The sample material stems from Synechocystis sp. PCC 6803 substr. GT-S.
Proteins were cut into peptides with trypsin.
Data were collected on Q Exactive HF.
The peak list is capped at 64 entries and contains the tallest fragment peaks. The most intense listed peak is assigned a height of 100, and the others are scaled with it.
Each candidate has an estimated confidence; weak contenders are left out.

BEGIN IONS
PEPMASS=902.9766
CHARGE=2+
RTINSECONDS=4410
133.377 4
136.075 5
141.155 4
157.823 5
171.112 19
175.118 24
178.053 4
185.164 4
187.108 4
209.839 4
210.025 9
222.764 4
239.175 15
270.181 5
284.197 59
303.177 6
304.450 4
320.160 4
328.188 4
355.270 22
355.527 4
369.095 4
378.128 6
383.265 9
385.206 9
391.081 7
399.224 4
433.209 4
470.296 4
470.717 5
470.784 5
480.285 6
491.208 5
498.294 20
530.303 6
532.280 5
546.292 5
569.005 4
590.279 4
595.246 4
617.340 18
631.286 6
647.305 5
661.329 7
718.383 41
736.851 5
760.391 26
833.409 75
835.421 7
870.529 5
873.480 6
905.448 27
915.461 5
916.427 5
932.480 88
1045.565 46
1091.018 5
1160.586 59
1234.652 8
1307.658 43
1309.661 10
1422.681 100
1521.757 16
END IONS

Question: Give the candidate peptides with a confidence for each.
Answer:
1. IGLVDFDIVDTSNLQR (confidence 0.99)

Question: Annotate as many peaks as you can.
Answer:
y1	175.118
y2	303.177
y4	530.303
y5	617.340
y6	718.383
y7	833.409
y8	932.480
y9	1045.565
y10	1160.586
y11	1307.658
y12	1422.681
y13	1521.757
b2	171.112
b3	284.197
b4	383.265
b5	498.294
b7	760.391
b8	873.480
y8-NH3	915.461
b5-H2O	480.285
a4	355.270
a5	470.296
int GLV	270.181
int LVD	328.188
int DFD	378.128
int GLVD	385.206

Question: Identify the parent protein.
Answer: Probable adenylyltransferase/sulfurtransferase MoeZ (moeB, P74344), residues 65 to 80.

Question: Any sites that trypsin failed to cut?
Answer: It has none.

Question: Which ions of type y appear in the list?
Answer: y1, y2, y4, y5, y6, y7, y8, y9, y10, y11, y12 and y13.

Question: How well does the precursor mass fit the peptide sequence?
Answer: The calculated m/z comes out at 902.9756, for an error of +1.1 ppm.